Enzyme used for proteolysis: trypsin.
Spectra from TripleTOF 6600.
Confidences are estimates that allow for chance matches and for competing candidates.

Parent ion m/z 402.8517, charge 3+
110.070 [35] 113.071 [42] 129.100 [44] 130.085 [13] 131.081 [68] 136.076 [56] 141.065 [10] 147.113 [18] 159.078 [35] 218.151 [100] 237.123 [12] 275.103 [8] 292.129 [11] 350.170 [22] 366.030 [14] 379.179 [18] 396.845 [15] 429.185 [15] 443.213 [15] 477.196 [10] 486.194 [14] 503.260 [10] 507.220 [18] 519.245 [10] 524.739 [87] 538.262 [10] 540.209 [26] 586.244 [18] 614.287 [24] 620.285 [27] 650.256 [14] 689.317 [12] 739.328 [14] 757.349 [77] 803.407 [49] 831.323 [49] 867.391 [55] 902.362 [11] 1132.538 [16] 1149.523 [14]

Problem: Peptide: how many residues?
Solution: Number of residues: 11.

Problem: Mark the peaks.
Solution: y1 (147.113), y2 (218.151), y5 (519.245), y6 (620.285), y7 (757.349), y7(2+) (379.179), y8(2+) (443.213), y9(2+) (524.739), y10 (1149.523), b2 (159.078), y1-NH3 (130.085), y7-H2O (739.328), y8-H2O (867.391), b2-H2O (141.065), b9-H2O(2+) (486.194), a2 (131.081), p-H2O(3+) (396.845), int. YQ (292.129), Imm-H (110.070), Imm-Y (136.076)

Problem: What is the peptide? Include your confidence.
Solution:
* GTYQHTDADAK [99%]